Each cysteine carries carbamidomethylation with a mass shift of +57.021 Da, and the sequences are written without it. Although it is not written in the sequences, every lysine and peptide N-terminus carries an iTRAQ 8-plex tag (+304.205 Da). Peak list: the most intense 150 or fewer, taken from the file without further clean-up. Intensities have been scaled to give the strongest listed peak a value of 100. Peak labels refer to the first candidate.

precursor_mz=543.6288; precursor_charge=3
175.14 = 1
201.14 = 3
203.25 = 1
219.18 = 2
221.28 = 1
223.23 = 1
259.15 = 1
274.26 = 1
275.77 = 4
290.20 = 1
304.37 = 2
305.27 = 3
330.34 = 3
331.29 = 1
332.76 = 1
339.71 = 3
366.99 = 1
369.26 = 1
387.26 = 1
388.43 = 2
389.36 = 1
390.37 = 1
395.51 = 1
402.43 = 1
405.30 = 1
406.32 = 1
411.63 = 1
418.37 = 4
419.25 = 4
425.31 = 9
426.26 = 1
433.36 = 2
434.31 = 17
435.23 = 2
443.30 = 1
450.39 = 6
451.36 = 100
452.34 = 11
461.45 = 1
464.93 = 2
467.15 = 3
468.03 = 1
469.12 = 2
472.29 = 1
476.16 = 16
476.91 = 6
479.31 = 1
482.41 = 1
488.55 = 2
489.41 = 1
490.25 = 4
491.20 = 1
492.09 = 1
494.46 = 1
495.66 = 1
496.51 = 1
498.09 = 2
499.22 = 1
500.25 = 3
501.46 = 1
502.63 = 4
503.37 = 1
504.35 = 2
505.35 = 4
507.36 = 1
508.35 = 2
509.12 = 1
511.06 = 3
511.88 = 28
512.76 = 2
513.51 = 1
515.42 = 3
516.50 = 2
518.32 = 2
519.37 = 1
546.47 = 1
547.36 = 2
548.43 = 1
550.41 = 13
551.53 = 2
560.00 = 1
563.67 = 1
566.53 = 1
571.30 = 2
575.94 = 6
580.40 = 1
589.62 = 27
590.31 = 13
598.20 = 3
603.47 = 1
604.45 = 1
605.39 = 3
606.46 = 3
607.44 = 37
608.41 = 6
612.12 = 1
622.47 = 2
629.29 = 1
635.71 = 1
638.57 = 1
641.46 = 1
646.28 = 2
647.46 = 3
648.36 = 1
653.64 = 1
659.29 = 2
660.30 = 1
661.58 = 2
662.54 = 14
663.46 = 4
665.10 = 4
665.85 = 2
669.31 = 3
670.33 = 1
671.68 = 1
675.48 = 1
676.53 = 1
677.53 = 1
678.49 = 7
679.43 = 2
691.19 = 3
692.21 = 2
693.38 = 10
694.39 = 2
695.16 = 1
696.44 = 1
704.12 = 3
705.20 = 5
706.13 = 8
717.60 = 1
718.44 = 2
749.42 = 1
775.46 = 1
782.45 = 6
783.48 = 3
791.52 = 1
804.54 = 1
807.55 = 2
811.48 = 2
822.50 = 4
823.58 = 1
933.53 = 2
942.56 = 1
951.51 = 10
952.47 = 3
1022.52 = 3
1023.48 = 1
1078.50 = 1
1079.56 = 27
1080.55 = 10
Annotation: 275.77 y2++, 339.71 y4++, 434.31 b1, 435.23 b1 M+1, 451.36 y1, 452.34 y1 M+1, 476.16 b5++, 505.35 a2, 511.88 b6++, 515.42 b2-H2O, 550.41 y2, 551.53 y2 M+1, 607.44 y3, 608.41 y3 M+1, 678.49 y4, 679.43 y4 M+1, 693.38 b3, 694.39 b3 M+1, 822.50 b4, 823.58 b4 M+1, 951.51 b5, 952.47 b5 M+1, 1022.52 b6, 1023.48 b6 M+1, 1079.56 b7, 1080.55 b7 M+1
Ranking:
1. EVCEEAGVK: 99%
Modifications: only the fixed ones | Theoretical neutral mass: 1627.8701 Da | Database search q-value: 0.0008 | Protein match: Diphosphoinositol polyphosphate phosphohydrolase 1 (Nudt3, Q566C7) | Residues whose order the peaks leave open: V2-C3

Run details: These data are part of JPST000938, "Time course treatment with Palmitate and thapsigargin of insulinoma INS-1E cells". The origin of the sample is Rattus rattus. Sample conditions: material: INS-1E insulinoma cells; strain: INS-1E. The protein sample was treated with trypsin for digestion. Precursors were fragmented using CID; instrument: LTQ Orbitrap Velos. Fragment m/z values are accurate only to about 0.5.